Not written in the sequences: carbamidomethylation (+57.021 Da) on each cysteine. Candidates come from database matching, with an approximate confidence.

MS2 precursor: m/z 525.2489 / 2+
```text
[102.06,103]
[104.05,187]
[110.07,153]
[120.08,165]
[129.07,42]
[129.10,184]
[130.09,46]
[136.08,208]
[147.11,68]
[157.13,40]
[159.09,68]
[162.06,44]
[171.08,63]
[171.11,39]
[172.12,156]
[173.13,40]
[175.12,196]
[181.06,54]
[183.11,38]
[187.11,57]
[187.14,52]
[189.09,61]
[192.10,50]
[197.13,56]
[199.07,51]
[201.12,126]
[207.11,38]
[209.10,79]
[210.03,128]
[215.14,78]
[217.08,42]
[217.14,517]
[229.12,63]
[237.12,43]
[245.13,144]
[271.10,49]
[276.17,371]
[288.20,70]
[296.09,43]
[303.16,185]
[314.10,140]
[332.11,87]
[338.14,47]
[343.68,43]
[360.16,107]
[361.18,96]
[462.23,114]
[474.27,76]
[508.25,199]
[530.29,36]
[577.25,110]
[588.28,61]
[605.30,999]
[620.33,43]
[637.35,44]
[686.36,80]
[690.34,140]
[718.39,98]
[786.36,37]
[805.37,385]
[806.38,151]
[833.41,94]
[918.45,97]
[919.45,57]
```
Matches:
#1 MLDLDADTR | 99%
Modifications: none; Precursor error: -2.5 ppm; Explained intensity: 32%; Bond coverage: 7 of 8; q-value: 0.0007; Precursor neutral mass: 1048.483 Da
Fragment annotation: 217.14 a(2), 805.37 y(7), 276.17 y(2), 175.12 y(1), 104.05 imm M, 245.13 b(2), 690.34 y(6), 462.23 y(4), 577.25 y(5), 360.16 b(3), 918.45 y(8), 588.28 b(5)

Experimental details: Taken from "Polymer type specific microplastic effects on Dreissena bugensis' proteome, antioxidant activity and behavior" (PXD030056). Source species: Dreissena rostriformis bugensis. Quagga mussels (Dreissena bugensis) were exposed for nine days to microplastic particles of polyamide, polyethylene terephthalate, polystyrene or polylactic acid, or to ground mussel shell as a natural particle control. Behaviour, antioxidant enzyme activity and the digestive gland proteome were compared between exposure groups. The sample: material: digestive gland. Enzyme used for proteolysis: trypsin. Which instrument? Q Exactive HF-X.